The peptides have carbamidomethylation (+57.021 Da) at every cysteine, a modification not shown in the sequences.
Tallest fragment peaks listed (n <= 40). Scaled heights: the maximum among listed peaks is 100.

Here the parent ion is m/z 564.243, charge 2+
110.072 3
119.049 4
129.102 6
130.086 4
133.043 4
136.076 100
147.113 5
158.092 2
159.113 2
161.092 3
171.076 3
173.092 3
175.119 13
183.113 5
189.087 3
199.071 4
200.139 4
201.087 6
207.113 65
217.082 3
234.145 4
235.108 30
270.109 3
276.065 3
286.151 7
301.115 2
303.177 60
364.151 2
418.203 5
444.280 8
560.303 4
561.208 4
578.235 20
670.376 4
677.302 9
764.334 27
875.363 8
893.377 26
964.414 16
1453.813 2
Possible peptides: {"YAESVCDQR": "firm"}
Share of listed intensity explained: 86% | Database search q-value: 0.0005 | Observed mass: 1126.471 Da | Residues the ladder does not order: none
Peak annotations: {"175.119": "y1+", "303.177": "y2+", "418.203": "y3+", "578.235": "y4+", "677.302": "y5+", "764.334": "y6+", "893.377": "y7+", "964.414": "y8+", "235.108": "b2+", "364.151": "b3+", "158.092": "y1-NH3+", "286.151": "y2-NH3+", "561.208": "y4-NH3+", "875.363": "y7-H2O+", "207.113": "a2+", "173.092": "AE-CO internal", "189.087": "ES-CO internal", "199.071": "ES-H2O internal", "201.087": "AE internal", "217.082": "ES internal", "276.065": "CD internal", "133.043": "imm. C(cam)", "136.076": "imm. Y"}

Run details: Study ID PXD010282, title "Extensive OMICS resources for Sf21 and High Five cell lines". The study's record names Spodoptera frugiperda and Trichoplusia ni. The sample: strain: Sf21; material: cells; extract: tryptic peptides, high pH reversed-phase prefractionated; method: MaxQuant Andromeda peak list, HCD FTMS. Enzymatic digestion was performed using trypsin. These are deconvoluted peaks, so an ion of higher charge, the precursor included, can appear at its 1+ m/z.